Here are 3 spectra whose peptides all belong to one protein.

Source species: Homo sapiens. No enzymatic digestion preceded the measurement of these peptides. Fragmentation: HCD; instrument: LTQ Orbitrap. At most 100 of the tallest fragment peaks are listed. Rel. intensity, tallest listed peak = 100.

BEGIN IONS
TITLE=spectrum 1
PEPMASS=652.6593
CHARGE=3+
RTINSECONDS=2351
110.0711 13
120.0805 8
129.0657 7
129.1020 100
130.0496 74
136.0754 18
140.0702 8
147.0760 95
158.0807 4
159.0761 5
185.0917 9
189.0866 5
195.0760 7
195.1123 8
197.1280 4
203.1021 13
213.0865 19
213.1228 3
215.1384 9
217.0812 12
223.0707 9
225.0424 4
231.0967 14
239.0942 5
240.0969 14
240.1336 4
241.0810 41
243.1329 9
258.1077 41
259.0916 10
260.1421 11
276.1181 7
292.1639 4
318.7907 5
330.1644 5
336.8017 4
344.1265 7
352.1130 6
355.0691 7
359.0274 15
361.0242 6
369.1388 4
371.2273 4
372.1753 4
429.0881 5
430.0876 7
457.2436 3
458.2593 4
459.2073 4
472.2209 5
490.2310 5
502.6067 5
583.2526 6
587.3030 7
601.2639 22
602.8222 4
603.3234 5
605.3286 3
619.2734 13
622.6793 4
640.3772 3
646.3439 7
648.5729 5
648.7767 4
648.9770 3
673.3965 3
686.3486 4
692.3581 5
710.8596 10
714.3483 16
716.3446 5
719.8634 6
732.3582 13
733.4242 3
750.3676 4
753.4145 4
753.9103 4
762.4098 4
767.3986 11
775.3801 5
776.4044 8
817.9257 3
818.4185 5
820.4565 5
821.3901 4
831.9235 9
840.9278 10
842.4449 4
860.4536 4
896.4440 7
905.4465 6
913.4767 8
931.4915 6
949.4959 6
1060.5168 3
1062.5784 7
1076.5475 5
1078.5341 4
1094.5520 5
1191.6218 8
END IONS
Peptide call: ETMKELKAYKSELEEQ - almost certain
Matched peaks: y1-H2O 129.0657; y1-NH3 130.0496; imm. Y 136.0754; y1 147.0760; internal SE-CO 189.0866; a2 203.1021; b2-H2O 213.0865; internal EL-CO 215.1384; internal SE 217.0812; b2 231.0967; internal EL 243.1329; y2-H2O 258.1077; y2-NH3 259.0916; internal MK 260.1421; y2 276.1181; internal YK 292.1639; internal SEL 330.1644; b3-H2O 344.1265; internal KEL 371.2273; internal ELE 372.1753; b8-H2O(2+) 457.2436; internal KSEL 458.2593; internal SELE 459.2073; b4-H2O 472.2209; b4 490.2310; b5-H2O 601.2639; b10-H2O(2+) 602.8222; b10-H2O(2+) isotope 603.3234; b5 619.2734; b12-H2O(2+) 710.8596; b6-H2O 714.3483; b12(2+) 719.8634; b6 732.3582; b13-H2O(2+) 767.3986; b13(2+) 776.4044; b14-H2O(2+) 831.9235; b14(2+) 840.9278; b7-H2O 842.4449; b7 860.4536; b15-H2O(2+) 896.4440; b15(2+) 905.4465; b8-H2O 913.4767; b8 931.4915; b9-H2O 1076.5475; b9 1094.5520

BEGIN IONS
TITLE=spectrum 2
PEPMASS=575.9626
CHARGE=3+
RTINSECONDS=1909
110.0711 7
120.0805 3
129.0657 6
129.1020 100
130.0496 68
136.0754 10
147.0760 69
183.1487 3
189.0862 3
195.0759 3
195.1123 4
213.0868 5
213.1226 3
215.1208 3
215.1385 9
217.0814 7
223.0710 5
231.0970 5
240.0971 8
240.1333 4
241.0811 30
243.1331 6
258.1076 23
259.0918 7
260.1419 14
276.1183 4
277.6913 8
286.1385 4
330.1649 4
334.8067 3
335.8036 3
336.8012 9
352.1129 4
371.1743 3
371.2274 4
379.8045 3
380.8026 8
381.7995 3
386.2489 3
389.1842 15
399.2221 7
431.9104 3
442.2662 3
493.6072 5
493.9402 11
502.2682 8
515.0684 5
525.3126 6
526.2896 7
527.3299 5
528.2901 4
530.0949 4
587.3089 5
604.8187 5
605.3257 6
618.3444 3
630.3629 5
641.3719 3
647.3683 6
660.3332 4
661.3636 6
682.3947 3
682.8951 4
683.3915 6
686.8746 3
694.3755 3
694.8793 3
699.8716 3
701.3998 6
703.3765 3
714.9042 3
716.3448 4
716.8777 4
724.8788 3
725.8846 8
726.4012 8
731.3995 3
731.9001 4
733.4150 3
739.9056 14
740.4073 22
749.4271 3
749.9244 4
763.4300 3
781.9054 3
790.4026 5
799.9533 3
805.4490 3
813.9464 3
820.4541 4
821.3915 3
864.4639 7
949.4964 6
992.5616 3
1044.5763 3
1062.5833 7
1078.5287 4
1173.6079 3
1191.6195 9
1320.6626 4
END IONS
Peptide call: MKELKAYKSELEEQ - almost certain
Matched peaks: y1-H2O 129.0657; y1-NH3 130.0496; imm. Y 136.0754; y1 147.0760; y2-H2O 258.1076; y2-NH3 259.0918; b2 260.1419; y2 276.1183; internal SEL 330.1649; b3-H2O 371.1743; internal KEL 371.2274; b3 389.1842; internal ELKA 442.2662; b4 502.2682; b10(2+) 604.8187; b10(2+) isotope 605.3257; b5 630.3629; b11(2+) 661.3636; b6-H2O 683.3915; b6 701.3998; b12-H2O(2+) 716.8777; b12(2+) 725.8846; b13(2+) 790.4026; b7 864.4639; b8 992.5616; y11-NH3 1320.6626

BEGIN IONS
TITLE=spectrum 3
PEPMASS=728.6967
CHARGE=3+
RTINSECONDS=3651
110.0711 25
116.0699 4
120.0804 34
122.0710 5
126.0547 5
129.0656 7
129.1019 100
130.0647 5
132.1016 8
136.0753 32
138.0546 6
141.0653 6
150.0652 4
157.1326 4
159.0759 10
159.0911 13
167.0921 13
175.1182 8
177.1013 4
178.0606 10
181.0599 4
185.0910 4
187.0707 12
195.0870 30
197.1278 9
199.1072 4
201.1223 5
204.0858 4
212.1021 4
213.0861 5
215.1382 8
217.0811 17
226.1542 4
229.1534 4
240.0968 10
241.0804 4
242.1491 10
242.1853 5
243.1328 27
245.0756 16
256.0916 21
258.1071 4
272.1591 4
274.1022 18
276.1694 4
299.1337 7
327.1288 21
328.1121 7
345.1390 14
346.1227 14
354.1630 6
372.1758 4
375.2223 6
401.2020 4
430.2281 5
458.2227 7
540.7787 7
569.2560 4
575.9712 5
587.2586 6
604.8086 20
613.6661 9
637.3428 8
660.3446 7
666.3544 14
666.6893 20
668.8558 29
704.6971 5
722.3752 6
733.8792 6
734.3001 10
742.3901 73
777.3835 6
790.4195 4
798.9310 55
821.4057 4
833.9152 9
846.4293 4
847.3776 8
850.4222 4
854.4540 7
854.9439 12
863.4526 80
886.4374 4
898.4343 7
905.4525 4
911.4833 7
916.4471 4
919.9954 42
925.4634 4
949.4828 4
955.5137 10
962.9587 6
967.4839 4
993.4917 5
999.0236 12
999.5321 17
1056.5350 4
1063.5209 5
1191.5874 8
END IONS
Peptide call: DETMKELKAYKSELEEQL - almost certain
Matched peaks: y1 132.1016; imm. Y 136.0753; a2 217.0811; y2-H2O 242.1491; y2-NH3 243.1328; b2 245.0756; b3-H2O 328.1121; b3 346.1227; y3-NH3 372.1758; b5-H2O 587.2586; b11-H2O(2+) 660.3446; b6 734.3001; b13(2+) 777.3835; y13(2+) 790.4195; b14(2+) 833.9152; b7 847.3776; y14(2+) 854.4540; b15(2+) 898.4343; y15-NH3(2+) 911.4833; y15(2+) 919.9954; b16(2+) 962.9587; b10-H2O 1191.5874

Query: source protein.
Apolipoprotein E (APOE, P02649).

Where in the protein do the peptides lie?
DETMKELKAYKSELEEQL (83-100), ETMKELKAYKSELEEQ (84-99), MKELKAYKSELEEQ (86-99).

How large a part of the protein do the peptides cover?
18 of 317 residues, which is 6%.